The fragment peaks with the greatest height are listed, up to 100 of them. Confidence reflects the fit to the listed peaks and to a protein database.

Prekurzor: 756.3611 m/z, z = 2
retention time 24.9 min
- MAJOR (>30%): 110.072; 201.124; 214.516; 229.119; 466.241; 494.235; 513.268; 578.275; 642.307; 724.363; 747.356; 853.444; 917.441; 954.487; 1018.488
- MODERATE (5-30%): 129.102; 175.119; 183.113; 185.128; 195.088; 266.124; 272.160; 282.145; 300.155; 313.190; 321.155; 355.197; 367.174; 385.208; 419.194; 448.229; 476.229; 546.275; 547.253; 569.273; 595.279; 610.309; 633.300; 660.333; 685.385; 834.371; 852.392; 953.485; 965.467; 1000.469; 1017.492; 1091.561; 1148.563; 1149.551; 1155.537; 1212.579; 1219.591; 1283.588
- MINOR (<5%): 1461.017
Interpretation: EVAGHTEQLQM[Oxidation]SR[Label:13C(6)15N(4)], near certain, 99%
Molecular formula: C54[13C]6H100N16[15N]4O23S
Bond coverage: 10 of 12
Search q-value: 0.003
Marked peaks: 724.363: prec-CH4SO++ | 747.356: prec-H2O++ | 1018.488: y8+ | 954.487: y8-CH4SO+ | 110.072: immonium H | 201.124: a2+ | 642.307: y11++ | 466.241: a5+ | 917.441: y7+ | 494.235: b5+ | 853.444: y7-CH4SO+ | 578.275: y9++ | 229.119: b2+ | 547.253: y4+ | 476.229: b5-H2O+ | 185.128: y1+ | 610.309: y11-CH4SO++ | 546.275: y9-CH4SO++ | 660.333: y5+ | 569.273: y9-H2O++ | 355.197: y3-CH4SO+ | 195.088: internal GH | 633.300: y11-H2O++ | 1283.588: y11+ | 595.279: b6+ | 272.160: y2+ | 266.124: internal AGH | 282.145: b3-H2O+ | 419.194: y3+ | 1148.563: y10-CH4SO+ | 1155.537: y9+ | 965.467: b9+ | 1212.579: y10+ | 852.392: b8+ | 834.371: b8-H2O+ | 367.174: internal AGHT | 300.155: b3+ | 1000.469: y8-H2O+

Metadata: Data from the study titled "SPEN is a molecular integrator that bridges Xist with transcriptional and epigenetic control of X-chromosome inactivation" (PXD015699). The sample material stems from Mus musculus. The sample: material: nuclear extract; extract: GFP-trap immunoprecipitate. Protease used: trypsin. Acquisition: HCD on Q Exactive HF-X.